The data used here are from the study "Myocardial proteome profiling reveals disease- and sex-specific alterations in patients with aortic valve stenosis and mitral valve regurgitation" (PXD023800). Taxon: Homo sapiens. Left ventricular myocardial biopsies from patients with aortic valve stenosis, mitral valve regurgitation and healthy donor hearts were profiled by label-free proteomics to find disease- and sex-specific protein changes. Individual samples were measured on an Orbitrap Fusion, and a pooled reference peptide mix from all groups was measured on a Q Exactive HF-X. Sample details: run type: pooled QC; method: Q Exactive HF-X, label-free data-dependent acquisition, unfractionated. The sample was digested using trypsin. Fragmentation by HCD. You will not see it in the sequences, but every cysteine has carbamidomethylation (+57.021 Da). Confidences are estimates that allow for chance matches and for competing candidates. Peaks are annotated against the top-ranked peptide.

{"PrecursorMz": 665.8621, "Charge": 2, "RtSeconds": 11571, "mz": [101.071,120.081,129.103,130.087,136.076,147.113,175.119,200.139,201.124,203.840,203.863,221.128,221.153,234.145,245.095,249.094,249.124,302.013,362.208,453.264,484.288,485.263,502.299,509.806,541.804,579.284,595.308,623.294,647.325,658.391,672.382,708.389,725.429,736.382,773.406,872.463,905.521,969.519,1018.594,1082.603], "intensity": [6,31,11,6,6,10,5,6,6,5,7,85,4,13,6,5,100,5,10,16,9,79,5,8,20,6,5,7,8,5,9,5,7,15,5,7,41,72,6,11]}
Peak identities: {"y1 +K": 147.113, "y2 +S": 234.145, "y4 +HI": 484.288, "y6 +LQ": 725.429, "y7 +M[Oxidation]": 872.463, "y8 +P": 969.519, "y8^2": 485.263, "y9 +L": 1082.603, "y9^2": 541.804, "b2 +TF": 249.124, "b3 +L": 362.208, "y1-H2O": 129.103, "y1-NH3": 130.087, "y8-CH4SO": 905.521, "y8-CH4SO^2": 453.264, "y9-CH4SO^2": 509.806, "a2": 221.128, "int IS": 201.124, "int PM[Oxidation]": 245.095, "int PM[Oxidation]LQH": 623.294, "int PM[Oxidation]LQHI": 736.382, "Q immonium": 101.071, "F immonium": 120.081}
Peptide matches: {"TFLPM[Oxidation]LQHISK": 0.98}
Modified residues: oxidation on M5
Mass error: -1.4 ppm
Cleavages seen: 7 of 10
Protein match: Myosin light chain 3 (MYL3, P08590)